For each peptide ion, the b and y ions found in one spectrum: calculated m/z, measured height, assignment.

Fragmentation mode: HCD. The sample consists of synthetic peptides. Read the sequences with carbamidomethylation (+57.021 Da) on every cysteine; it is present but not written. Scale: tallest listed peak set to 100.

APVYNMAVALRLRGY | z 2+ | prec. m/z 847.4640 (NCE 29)
169.0972 100 b2+
182.0812 48 y1+
268.1656 74 b3+
431.2289 27 b4+
545.2719 30 b5+
632.3531 31 y11++
676.3123 26 b6+
713.8848 71 y12++
728.4163 77 b13++
756.9270 40 b14++
763.4190 34 y13++
811.9454 83 y14++
1018.6156 43 y9+
1263.6991 35 y11+

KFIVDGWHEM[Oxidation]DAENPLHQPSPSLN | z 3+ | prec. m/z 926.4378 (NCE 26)
133.0608 51 y1+
246.1448 34 y2+
276.1707 19 b2+
333.1768 3 y3+
389.2547 19 b3+
430.2296 100 y4+
488.3231 16 b4+
492.2585 6 b8++
517.2617 7 y5+
545.2880 5 y10++
556.7798 14 b9++
602.3094 3 y11++
603.3501 30 b5+
614.3144 57 y6+
630.2975 7 b10++
687.8110 19 b11++
723.3295 26 b12++
742.3730 16 y7+
787.8508 38 b13++
833.3805 5 y15++
844.8723 55 b14++
846.4509 10 b7+
879.4319 16 y8+
893.3987 10 b15++
949.9407 13 b16++
966.4313 11 y17++
983.5098 8 b8+
1018.4702 35 b17++
1082.4995 65 b18++
1087.9817 11 y19++
1089.5687 33 y10+
1112.5524 6 b9+
1131.0259 7 b19++
1145.4951 13 y20++
1174.5419 55 b20++
1195.0293 12 y21++
1203.6117 10 y11+
1251.5713 23 y22++
1259.5878 5 b10+
1266.5842 20 b22++
1323.1263 15 b23++
1325.1056 14 y23++
1332.6543 4 y12+

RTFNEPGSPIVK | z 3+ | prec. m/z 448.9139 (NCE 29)
147.1128 13 y1+
228.6627 4 y4++
246.1812 12 y2+
258.1561 16 b2+
260.1373 3 b4++
324.6586 3 b5++
349.2158 60 y7++
359.2653 2 y3+
405.2245 33 b3+
456.3181 28 y4+
519.2674 100 b4+
543.3501 8 y5+
600.3715 37 y6+
648.3100 55 b5+
697.4243 88 y7+
802.3842 2 b7+
826.4669 1 y8+
889.4163 1 b8+

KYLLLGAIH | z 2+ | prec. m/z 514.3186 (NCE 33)
156.0768 100 y1+
269.1608 21 y2+
292.1656 10 b2+
340.1979 5 y3+
397.2194 24 y4+
405.2496 8 b3+
510.3035 22 y5+
518.3337 6 b4+
623.3875 19 y6+
688.4392 2 b6+
736.4716 27 y7+
759.4763 10 b7+
872.5604 5 b8+
899.5349 14 y8+

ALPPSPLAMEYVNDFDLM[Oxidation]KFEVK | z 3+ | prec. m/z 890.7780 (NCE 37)
147.1128 74 y1+
185.1284 27 b2+
246.1812 64 y2+
282.1812 55 b3+
375.2238 23 y3+
455.7570 15 y7++
466.2660 27 b5+
513.2704 10 y8++
522.2922 63 y4+
563.3188 100 b6+
586.8046 13 y9++
644.3181 8 y10++
650.3872 54 y5+
797.4226 28 y6+
910.5067 24 y7+
1025.5336 31 y8+
1172.6021 24 y9+
1287.6289 10 y10+
1401.6719 25 y11+

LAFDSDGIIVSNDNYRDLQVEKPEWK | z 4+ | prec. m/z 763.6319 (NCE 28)
147.1128 6 y1+
185.1284 74 b2+
332.1969 9 b3+
333.1921 22 y2+
344.1949 3 y5++
447.2238 14 b4+
458.2504 5 y7++
522.2797 2 y8++
534.2559 3 b5+
559.2875 25 y4+
578.8217 4 y9++
645.3183 3 y15+++
649.2828 4 b6+
674.3290 16 y16+++
687.3824 11 y5+
706.3043 12 b7+
707.3517 26 y17+++
714.3857 5 y11++
745.0464 47 y18+++
782.7411 3 y19+++
801.7483 15 y20+++
816.4250 7 y6+
819.3883 16 b8+
840.0906 9 y21+++
852.9388 9 y13++
869.1013 24 y22+++
890.9286 5 b16++
907.4436 17 y23+++
910.4523 9 y14++
915.4935 9 y7+
932.4724 7 b9+
956.4664 29 y24+++
967.4738 20 y15++
980.1454 8 y25+++
1010.9898 100 y16++
1043.5520 5 y8+
1060.5240 85 y17++
1117.0660 82 y18++
1118.5476 19 b20++
1118.5729 19 b11+
1173.6080 6 y19++
1202.1188 11 y20++
1259.6322 5 y21++
1303.1483 6 y22++
1360.6617 3 y23++